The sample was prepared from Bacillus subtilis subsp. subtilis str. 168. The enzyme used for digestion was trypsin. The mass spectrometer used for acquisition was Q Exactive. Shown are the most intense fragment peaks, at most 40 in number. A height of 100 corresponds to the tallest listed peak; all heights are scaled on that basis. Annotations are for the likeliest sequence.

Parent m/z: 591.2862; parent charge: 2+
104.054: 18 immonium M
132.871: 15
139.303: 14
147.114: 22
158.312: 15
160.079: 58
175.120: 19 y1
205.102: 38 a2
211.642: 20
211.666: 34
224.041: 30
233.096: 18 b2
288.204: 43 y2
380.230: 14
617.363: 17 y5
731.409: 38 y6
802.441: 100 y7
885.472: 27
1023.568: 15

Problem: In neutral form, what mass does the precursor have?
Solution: It is 1180.558 Da, since (m/z − 1.00728) × 2 gives that value.

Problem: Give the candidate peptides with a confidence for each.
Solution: MTM[+15.9949]ANSLELR [95%]

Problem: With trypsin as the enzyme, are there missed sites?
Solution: None present.